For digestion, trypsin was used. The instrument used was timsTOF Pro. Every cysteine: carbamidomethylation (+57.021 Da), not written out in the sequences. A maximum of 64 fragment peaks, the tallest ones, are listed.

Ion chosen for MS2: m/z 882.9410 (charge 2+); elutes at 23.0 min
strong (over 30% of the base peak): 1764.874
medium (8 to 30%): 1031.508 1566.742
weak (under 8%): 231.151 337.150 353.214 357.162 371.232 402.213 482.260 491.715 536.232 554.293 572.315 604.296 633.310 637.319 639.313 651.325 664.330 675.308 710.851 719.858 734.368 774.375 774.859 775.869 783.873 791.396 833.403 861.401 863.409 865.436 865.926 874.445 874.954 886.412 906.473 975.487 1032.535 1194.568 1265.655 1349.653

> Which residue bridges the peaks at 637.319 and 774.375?
The spacing comes out at 137.056. That corresponds to histidine (H), residue mass 137.059.

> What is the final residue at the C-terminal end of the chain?
Residue: lysine (K).

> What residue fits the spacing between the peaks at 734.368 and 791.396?
Peak-to-peak difference 57.028; matches glycine (G), residue mass 57.021.

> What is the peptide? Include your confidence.
VVEATAYGLSHSQSSTK
Posterior probability: 99%
Runners-up: -

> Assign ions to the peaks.
1764.874: precursor; 1031.508: y10; 1566.742: y15; 1194.568: y11; 783.873: y15^2+; 833.403: y16^2+; 734.368: b7; 791.396: b8; 482.260: b5-H2O; 874.954: precursor-NH3^2+ iso1; 637.319: y6; 633.310: y12^2+; 774.859: y15-H2O^2+; 774.375: y7; 874.445: precursor-NH3^2+; 675.308: y13-NH3^2+; 861.401: y8; 710.851: y14-NH3^2+; 1349.653: y13-NH3

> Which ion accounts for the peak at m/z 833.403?
The m/z 833.403 peak is y16^2+, meaning the last 16 residues (VEATAYGLSHSQSSTK), charge 2+.